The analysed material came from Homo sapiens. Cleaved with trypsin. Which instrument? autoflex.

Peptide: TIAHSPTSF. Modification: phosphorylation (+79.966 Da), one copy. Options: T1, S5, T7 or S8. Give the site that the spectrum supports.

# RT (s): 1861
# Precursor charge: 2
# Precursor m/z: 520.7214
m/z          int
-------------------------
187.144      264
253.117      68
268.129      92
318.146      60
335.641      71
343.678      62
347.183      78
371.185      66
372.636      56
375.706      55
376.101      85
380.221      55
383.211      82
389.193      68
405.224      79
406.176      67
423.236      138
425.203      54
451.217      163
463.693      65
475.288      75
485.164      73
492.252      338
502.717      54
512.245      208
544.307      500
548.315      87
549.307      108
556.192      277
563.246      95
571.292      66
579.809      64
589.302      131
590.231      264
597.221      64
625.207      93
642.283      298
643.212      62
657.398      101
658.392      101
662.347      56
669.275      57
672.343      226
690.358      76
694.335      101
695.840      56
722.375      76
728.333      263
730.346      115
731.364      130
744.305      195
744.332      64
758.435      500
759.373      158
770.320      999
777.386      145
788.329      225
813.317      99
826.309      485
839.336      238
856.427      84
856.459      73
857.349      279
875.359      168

The site that agrees with y4 at 451.217 and b5 at 590.231 is S5 and not T7. It is S5, and not S8, that fits y4 at 451.217, b5 at 590.231 and b7 at 788.329. b4 at 423.236 and y7 at 826.309: consistent with S5, not with T1. The modification is assigned to S5: TIAHS(ph)PTSF.

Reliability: confident, 99%
Fragment assignments:
mz,ion
187.14,a2
253.12,y2
376.10,AHS(ph) internal
389.19,b8-H3PO4++
405.22,b4-H2O
423.24,b4
451.22,y4
492.25,b5-H3PO4
589.30,b6-H3PO4
590.23,b5
669.28,b6-H2O
690.36,b7-H3PO4
728.33,y7-H3PO4
770.32,b7-H2O
777.39,b8-H3PO4
788.33,b7
826.31,y7
857.35,b8-H2O
875.36,b8